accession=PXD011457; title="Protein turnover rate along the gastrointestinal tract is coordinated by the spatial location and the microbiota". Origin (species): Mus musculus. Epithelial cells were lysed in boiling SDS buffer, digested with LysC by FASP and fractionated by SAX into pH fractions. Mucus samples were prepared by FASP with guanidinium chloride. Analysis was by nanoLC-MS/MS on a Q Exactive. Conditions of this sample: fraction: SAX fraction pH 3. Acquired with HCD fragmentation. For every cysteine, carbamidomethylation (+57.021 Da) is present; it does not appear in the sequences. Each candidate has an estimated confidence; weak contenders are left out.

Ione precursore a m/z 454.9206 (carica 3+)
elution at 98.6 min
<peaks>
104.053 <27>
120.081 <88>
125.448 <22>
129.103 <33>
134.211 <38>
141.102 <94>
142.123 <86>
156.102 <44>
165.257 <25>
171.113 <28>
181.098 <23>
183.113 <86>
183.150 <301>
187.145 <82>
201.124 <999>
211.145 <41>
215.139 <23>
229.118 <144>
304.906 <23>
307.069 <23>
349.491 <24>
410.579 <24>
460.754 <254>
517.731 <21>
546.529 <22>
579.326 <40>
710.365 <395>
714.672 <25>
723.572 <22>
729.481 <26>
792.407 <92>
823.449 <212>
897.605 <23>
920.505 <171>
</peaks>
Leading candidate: DLLTPLMERFK
Posterior probability: 99%
Lower-ranked matches: none close
Formula: C62H103N15O17S; Calculated mass: 1361.7377 Da; Intensity explained: 78%; Backbone bonds with an ion: 5 of 10; Species: Mus musculus; Measured neutral mass: 1361.740 Da
Fragment ions:
104.053	imm(M)
120.081	imm(F)
129.103	y1-H2O
183.150	internal-PL-CO
187.145	internal-LT-CO
201.124	a2
211.145	internal-PL
215.139	internal-LT
229.118	b2
460.754	y7++
579.326	y4
710.365	y5
823.449	y6
920.505	y7